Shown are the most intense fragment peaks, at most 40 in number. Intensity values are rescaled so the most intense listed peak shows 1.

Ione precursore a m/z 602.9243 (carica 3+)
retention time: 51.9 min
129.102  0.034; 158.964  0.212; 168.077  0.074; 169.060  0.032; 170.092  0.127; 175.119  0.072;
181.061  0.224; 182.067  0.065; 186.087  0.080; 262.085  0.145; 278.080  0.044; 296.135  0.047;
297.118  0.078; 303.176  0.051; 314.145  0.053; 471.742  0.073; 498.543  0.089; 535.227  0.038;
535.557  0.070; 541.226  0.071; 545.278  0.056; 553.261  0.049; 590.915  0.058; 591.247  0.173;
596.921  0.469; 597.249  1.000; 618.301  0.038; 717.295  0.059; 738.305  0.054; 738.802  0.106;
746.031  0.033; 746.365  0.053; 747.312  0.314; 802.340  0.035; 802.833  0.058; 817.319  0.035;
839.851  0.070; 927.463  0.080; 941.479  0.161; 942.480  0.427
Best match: QGQPWEGQGQQGQQGR + a calcium ion in place of two protons (+37.947 Da) (site open)
Certainty: 40%
Neutral mass: 1805.751 Da
Annotation:
  168.077 b2-H2O
  169.060 b2-NH3
  175.119 y1
  186.087 b2
  296.135 b3-H2O
  297.118 b3-NH3
  314.145 b3
  498.543 y13+++
  541.226 y14+++
  545.278 y5
  596.921 p-H2O+++
  597.249 p-NH3+++
  738.305 y13-H2O++
  738.802 y13-NH3++
  747.312 y13++
  802.340 y14-H2O++
  802.833 y14-NH3++
  839.851 y15++

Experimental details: Sample origin: Arabidopsis thaliana. The study asks how GSK3 (ASKβ/AtSK31)-mediated phosphorylation of the chromatin protein DEK3 at T313 changes nuclear DEK3 protein complexes in Arabidopsis. GFP immunoprecipitations from cross-linked nuclear extracts of seedlings expressing wild-type DEK3-GFP, phospho-null T313A or phospho-mimic T313D DEK3-GFP were compared with untagged Col-0 controls, in three batches. Conditions of this sample: material: seedling nuclei; time: 10 days old; genotype: DEK3 T313D-GFP (phospho-mimic); treatment: GFP immunoprecipitation; extract: anti-GFP pull-down of cross-linked nuclear extract. Digest: trypsin. Acquisition: HCD on Q Exactive.